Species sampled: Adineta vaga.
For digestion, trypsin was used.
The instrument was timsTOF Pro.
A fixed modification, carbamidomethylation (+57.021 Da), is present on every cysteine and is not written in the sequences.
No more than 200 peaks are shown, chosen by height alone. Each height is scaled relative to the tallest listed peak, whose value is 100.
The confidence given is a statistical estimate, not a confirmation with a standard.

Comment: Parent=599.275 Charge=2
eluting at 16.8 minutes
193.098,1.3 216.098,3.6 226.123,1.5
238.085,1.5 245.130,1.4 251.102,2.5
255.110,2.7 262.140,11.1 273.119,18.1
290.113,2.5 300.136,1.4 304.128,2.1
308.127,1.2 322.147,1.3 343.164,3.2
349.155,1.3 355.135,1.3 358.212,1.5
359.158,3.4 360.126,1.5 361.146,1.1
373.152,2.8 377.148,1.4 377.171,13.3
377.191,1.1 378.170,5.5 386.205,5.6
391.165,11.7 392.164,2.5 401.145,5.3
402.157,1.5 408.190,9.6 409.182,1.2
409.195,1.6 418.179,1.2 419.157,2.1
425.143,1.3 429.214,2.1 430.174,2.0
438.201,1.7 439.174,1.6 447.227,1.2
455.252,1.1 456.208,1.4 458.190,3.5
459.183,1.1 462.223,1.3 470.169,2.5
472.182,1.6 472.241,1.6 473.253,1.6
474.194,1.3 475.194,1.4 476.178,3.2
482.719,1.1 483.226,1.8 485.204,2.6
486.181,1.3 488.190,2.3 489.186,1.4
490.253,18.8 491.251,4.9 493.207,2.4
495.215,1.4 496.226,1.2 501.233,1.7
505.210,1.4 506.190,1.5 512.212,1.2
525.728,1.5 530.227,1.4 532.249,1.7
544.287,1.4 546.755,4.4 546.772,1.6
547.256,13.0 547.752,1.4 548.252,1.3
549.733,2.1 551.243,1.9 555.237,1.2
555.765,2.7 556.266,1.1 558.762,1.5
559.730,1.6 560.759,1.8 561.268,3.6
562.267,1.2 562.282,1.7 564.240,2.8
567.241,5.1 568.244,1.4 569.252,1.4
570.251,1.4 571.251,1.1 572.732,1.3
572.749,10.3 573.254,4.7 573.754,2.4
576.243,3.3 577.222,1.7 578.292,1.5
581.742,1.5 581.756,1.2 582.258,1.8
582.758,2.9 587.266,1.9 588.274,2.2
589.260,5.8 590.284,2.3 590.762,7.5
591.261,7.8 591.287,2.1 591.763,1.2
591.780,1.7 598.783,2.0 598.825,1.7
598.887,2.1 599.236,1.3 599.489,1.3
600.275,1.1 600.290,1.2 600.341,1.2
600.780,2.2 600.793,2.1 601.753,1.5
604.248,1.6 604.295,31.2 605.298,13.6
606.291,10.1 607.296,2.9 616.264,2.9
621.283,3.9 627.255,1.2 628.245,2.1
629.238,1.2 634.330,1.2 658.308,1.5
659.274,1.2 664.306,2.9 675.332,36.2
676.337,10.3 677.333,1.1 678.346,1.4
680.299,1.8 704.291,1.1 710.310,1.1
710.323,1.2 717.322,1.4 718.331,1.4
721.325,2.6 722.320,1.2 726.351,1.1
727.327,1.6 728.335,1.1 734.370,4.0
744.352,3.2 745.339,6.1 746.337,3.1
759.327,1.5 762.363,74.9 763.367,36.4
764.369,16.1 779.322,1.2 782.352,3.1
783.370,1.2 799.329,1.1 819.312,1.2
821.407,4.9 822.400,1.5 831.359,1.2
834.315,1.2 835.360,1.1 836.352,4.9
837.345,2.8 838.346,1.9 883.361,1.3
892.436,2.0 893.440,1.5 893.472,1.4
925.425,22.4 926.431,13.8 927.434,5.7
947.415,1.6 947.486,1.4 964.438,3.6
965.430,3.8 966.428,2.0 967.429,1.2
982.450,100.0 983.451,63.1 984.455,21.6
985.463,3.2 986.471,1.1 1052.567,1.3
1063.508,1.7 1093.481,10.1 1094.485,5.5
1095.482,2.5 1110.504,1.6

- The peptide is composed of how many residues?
  11 residues long.

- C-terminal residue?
  K, lysine.

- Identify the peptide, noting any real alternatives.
  SQGYSANLDDK (confidence 99%)

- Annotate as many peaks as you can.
  982.450: y9+ | 762.363: y7+ | 983.451: y9+ iso1 | 763.367: y7+ iso1 | 675.332: y6+ | 604.295: y5+ | 925.425: y8+ | 984.455: y9+ iso2 | 490.253: y4+ | 273.119: b3+ | 764.369: y7+ iso2 | 926.431: y8+ iso1 | 605.298: y5+ iso1 | 377.171: y3+ | 262.140: y2+ | 676.337: y6+ iso1 | 1093.481: y10-NH3+ | 591.261: p-NH3++ iso1 | 590.762: p-NH3++ | 745.339: y7-NH3+ | 927.434: y8+ iso2 | 386.205: SANL internal | 1094.485: y10-NH3+ iso1 | 546.755: y10-H2O++ | 965.430: y9-NH3+ | 216.098: b2+ | 964.438: y9-H2O+ | 458.190: NLDD internal | 359.158: y3-H2O+ | 576.243: b6-H2O+ | 744.352: y7-H2O+ | 343.164: NLD internal | 985.463: y9+ iso3 | 746.337: y7-NH3+ iso1 | 255.110: b3-H2O+ | 555.765: y10++ | 1095.482: y10-NH3+ iso2 | 290.113: GYS-H2O internal | 251.102: YS internal | 419.157: b4-NH3+ | 966.428: y9-NH3+ iso1 | 587.266: y5-NH3+ | 577.222: b6-NH3+ | 472.241: y4-H2O+ | 1110.504: y10+ | 506.190: b5-NH3+ | 658.308: y6-NH3+ | 505.210: b5-H2O+ | 308.127: GYS internal | 591.763: p-NH3++ iso2 | 967.429: y9-NH3+ iso2 | 418.179: b4-H2O+ | 482.719: y9-H2O++ | 556.266: y10++ iso1

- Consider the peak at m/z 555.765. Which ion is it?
  The signal at m/z 555.765 corresponds to y10++, namely the last 10 residues (QGYSANLDDK), charge 2+.

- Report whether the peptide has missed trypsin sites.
  Missed sites: 0.

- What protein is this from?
  Probable beta-glucosidase G (EDS130_LOCUS7659, A0A813WHI6, Adineta ricciae), residues 211 to 221; it is shared, with other genes numbering 15.